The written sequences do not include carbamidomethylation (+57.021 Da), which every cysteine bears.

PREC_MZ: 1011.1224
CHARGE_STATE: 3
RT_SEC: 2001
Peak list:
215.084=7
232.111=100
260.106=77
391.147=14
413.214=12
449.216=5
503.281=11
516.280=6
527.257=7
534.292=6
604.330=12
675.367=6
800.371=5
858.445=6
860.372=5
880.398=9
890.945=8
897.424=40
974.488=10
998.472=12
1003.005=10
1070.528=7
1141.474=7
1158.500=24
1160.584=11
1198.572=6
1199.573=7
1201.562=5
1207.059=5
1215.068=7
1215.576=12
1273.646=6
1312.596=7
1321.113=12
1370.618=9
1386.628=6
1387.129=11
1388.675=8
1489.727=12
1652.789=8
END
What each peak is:
  413.214 y3 +HEK
  527.257 y4 +N
  800.371 y6 +CL
  897.424 y7 +P
  449.216 y7²⁺
  998.472 y8 +T
  1158.500 y9 +C
  1215.068 y21²⁺
  1321.113 y23²⁺ +PD
  1386.628 y24²⁺ +M
  260.106 b2 +CV
  391.147 b3 +M
  860.372 b7
  1198.572 b11
  880.398 y7-NH3
  1141.474 y9-NH3
  1312.596 y23-NH3²⁺
  232.111 a2
  1199.573 b11 isotope
  1215.576 y21²⁺ isotope
  1387.129 y24²⁺ isotope
Rank 1: CVMPDTRPGIAFDENGICTPCLNHEK
Assignment confidence: good
Modifications: only the fixed ones; Molecular formula: C126H199N37O42S4; Calculated monoisotopic mass: 3030.3456 Da; Explained intensity: 71%; Bond coverage: 11 of 25; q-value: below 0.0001; Protein match: Putative outer membrane protein (VSAL_I0165, B6EPC2); Position in protein: 7-32; Order not fixed by the main ion series: C1-V2, P4-D5, T6-R7, P8-A11, F12-I17, C21-L22, H24-K26

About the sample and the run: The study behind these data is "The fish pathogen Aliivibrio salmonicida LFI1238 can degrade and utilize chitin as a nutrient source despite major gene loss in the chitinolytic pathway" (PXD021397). The sample originates from Aliivibrio salmonicida LFI1238. Sample conditions: strain: LFI1238; medium: minimal medium with 1% beta-chitin as sole carbon source; time: mid-exponential phase. Peptides were produced with trypsin as the protease. Tandem mass spectra were obtained on Q Exactive by means of HCD fragmentation.